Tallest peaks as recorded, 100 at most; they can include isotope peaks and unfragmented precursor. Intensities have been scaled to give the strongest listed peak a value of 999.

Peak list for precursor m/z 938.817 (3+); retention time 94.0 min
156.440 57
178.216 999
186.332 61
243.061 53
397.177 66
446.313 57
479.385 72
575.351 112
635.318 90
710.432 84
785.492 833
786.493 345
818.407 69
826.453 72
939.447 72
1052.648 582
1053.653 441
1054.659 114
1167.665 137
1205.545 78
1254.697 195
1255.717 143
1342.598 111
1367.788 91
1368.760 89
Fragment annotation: y5 (575.351) | y7 (785.492) | y10 (1052.648) | y11 (1167.665) | y12 (1254.697) | y13 (1367.788) | b4-H2O (397.177) | y7 isotope (786.493) | y10 isotope (1053.653) | y10 2nd isotope (1054.659)
Top hit: EGIDSEC(+57.02)GPFIK(+114.04)LSDPGIPITVLSR, 90%
Theoretical neutral mass: 2813.4269 Da | Cleavages seen: 6 of 24 | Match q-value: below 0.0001 | From protein: Tyrosine-protein kinase JAK1 (JAK1, P23458) | Residues: 725-749 | Protein's organism: Homo sapiens | Observed mass: 2813.429 Da | Residues whose order the peaks leave open: E1-K12, P16-I18, P19-I20, T21-R25

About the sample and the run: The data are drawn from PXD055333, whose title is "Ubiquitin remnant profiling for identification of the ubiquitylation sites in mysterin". The analysed material came from Homo sapiens. The sample: strain: HEK293T; material: cells; genotype: mysterin RING finger mutant (H4014N) overexpression; extract: K-ε-GG ubiquitin remnant peptide enrichment. Protein digestion was performed with trypsin. Spectra were acquired by HCD fragmentation; the instrument was Orbitrap Fusion Lumos.